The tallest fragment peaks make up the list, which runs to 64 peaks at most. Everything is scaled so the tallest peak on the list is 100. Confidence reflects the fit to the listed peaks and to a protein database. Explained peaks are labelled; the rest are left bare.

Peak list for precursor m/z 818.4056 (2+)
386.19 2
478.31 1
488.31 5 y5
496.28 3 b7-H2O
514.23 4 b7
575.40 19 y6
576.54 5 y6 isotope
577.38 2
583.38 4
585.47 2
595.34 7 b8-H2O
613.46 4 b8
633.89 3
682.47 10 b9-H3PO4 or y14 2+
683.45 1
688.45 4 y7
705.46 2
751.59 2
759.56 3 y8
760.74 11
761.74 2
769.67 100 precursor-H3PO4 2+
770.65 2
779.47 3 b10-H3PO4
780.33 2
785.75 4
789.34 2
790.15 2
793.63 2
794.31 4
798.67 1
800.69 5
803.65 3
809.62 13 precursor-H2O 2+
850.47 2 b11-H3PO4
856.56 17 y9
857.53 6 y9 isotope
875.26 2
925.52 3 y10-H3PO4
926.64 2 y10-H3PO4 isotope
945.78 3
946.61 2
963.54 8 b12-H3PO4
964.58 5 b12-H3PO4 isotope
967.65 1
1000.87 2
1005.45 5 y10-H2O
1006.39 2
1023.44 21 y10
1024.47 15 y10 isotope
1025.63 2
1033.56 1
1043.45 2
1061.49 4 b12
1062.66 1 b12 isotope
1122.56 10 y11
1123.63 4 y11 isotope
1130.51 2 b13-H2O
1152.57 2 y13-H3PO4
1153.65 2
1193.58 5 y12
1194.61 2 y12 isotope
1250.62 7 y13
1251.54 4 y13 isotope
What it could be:
1) AGGSLGAVS(+79.97)PALSGGQAR (0.90)
Molecular formula: C64H111N22O26P
Monoisotopic mass: 1634.7777 Da
Mass error: +11.5 ppm
Explained intensity: 79%
Bonds covered: 9 of 17
From protein: Ras-related protein Rab-12 (Rab12, P35283)
Cleavage: one end was not made by the enzyme
Order not shown by the fragments: A1-L5, G14-R18

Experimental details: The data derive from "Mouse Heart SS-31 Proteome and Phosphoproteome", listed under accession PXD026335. The sample was taken from Mus musculus. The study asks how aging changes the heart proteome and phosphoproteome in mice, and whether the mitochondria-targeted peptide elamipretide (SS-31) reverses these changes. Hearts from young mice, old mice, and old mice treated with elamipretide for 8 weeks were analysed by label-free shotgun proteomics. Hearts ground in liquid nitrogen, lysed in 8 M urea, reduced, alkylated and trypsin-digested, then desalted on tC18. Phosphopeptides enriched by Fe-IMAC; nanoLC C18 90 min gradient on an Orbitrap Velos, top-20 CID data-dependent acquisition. Experimental condition: material: heart; extract: phosphopeptide enrichment (Fe-IMAC); method: LTQ Orbitrap Velos, CID ion trap MS/MS. The protein sample was treated with trypsin for digestion. Fragmentation technique: CID. Fragments were measured at unit resolution, so match them within 0.5 m/z.